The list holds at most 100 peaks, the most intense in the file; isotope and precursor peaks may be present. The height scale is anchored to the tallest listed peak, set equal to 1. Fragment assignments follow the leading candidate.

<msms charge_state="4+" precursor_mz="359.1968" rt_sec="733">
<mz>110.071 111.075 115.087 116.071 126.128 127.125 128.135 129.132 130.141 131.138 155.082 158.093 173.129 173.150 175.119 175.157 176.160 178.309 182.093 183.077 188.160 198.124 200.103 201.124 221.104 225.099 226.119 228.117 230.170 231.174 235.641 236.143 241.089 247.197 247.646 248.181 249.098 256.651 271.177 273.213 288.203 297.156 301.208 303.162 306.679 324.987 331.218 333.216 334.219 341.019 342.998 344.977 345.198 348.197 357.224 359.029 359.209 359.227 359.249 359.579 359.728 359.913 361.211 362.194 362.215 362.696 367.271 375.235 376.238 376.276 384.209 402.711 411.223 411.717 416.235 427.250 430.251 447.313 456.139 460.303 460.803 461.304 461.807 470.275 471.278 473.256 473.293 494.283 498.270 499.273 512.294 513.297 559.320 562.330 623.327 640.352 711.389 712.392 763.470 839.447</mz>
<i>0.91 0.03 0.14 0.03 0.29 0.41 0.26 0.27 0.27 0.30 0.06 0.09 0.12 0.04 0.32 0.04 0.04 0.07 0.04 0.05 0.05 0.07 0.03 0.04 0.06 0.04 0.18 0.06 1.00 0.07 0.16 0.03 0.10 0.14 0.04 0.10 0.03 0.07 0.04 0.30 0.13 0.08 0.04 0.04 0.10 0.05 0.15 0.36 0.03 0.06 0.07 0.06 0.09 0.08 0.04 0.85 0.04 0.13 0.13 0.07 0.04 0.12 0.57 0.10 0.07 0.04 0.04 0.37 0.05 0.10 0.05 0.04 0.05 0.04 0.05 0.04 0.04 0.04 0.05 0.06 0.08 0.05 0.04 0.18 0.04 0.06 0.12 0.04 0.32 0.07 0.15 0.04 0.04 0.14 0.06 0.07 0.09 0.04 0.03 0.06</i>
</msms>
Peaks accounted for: 230.170: whole tag, 110.071: imm H, 361.211: b1, 127.125: reporter ion, 375.235: y3, 333.216: a1, 175.119: y1, 498.270: b2, 131.138: reporter ion, 126.128: reporter ion, 129.132: reporter ion, 130.141: reporter ion, 128.135: reporter ion, 470.275: a2, 226.119: PQ internal, 512.294: y4, 288.203: y2, 173.129: SL-CO internal, 362.194: b4²⁺, 158.093: y1-NH3, 711.389: y6, 297.156: PQA internal, 231.174: whole tag iso1, 198.124: PQ-CO internal, 640.352: y5, 499.273: b2 iso1, 256.651: y4²⁺, 362.215: b1 iso1, 839.447: y7, 623.327: y5-NH3, 376.238: y3 iso1, 411.223: y7-H2O²⁺, 247.646: y4-H2O²⁺, 494.283: y4-H2O, 513.297: y4 iso1, 411.717: y7-NH3²⁺, 271.177: y2-NH3, 201.124: SL internal, 362.696: b4²⁺ iso1, 712.392: y6 iso1, 357.224: y3-H2O, 471.278: a2 iso1, 225.099: HS internal, 111.075: imm H iso1, 200.103: QA internal, 334.219: a1 iso1
Likeliest peptide: (tmt)-MHPQAQHSLR
Probability: 99%
PTMs: a TMT 6/10/11-plex tag on the N-terminus
Molecular formula: C58[13C]4H101N20[15N]O16S
Monoisotopic mass: 1432.7560 Da
Error: +1.4 ppm
Share of listed intensity explained: 63%
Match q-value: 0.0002
Measured neutral mass: 1432.758 Da
Order not shown by the fragments: none

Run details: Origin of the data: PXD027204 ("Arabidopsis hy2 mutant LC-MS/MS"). Organism: Arabidopsis thaliana. The sample: strain: Col-4; material: seedlings; genotype: wild type; medium: half-strength Murashige and Skoog, 1% sucrose, agar; fraction: 5. Proteins were proteolysed with trypsin. Instrument: Orbitrap Fusion Lumos, HCD.